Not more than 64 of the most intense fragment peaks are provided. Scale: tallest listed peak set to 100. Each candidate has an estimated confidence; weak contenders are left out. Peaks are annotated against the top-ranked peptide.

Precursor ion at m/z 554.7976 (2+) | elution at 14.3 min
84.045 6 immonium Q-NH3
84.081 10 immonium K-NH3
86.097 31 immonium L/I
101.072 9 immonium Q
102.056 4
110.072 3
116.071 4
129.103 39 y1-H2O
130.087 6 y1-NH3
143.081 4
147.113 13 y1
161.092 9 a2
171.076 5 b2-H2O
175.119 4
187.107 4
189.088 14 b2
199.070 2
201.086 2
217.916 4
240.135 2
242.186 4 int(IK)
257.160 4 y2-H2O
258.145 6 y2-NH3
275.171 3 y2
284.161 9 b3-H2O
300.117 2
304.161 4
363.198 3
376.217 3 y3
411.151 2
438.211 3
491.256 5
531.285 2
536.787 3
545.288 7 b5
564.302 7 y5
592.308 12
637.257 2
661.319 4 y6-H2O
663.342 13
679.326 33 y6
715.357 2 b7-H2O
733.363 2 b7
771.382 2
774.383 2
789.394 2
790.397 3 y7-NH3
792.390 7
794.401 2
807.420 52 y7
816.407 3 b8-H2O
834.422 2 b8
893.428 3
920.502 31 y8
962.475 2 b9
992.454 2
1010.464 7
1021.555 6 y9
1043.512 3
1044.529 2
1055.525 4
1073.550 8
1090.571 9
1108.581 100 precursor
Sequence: STIKDSTTQK, 0.99
Modifications: none
Calculated mass: 1107.5772 Da
Mass error: +3.1 ppm
Share of listed intensity explained: 76%
Cleavages seen: 8 of 9
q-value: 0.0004
Source protein: Monocarboxylate transporter 5 (SLC16A4, O15374)
Taxon: Homo sapiens
Residues the ladder does not order: S6-T7

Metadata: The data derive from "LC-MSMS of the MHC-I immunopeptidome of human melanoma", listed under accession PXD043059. The biological material was derived from Homo sapiens. The sample: extract: MHC class I immunoprecipitated peptides. No protease was used to prepare these peptides. Data acquired on orbitrap.